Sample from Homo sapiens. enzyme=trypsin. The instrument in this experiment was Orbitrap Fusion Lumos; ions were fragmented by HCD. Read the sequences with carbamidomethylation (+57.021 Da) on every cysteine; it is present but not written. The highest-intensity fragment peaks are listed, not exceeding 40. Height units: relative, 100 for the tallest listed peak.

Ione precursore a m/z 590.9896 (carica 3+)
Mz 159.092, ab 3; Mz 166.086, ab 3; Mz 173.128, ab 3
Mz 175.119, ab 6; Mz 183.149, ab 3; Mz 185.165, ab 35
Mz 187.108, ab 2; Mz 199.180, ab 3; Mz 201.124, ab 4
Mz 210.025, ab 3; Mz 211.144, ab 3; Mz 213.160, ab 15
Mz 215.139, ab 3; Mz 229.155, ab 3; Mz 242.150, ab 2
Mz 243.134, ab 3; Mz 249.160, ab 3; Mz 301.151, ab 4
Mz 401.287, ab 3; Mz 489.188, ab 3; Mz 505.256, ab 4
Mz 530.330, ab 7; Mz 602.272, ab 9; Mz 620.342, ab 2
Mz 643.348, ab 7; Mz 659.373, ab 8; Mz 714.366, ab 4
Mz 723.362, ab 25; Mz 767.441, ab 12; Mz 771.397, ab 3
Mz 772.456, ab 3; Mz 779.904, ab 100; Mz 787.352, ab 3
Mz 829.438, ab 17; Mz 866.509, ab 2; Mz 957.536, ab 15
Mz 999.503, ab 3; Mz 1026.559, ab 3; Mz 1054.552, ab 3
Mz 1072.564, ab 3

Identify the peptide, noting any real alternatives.
LVLCGRN(deam)GGALEELIR - confident, 98%

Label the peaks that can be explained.
mz,ion
175.119,y1
401.287,y3
530.330,y4
659.373,y5
772.456,y6
957.536,y9
1072.564,y10
643.348,y12(2+)
723.362,y13(2+)
779.904,y14(2+)
829.438,y15(2+)
213.160,b2
999.503,b10
1054.552,y10-H2O
771.397,y14-NH3(2+)
185.165,a2
215.139,internal LE-CO
242.150,internal GAL
243.134,internal LE
489.188,internal CGRN(deam)

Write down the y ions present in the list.
y1, y3, y4, y5, y6, y9, y10, y12, y13, y14 and y15.

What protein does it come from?
Dehydrogenase/reductase SDR family member 7B (DHRS7B, Q6IAN0), residues 79 to 94.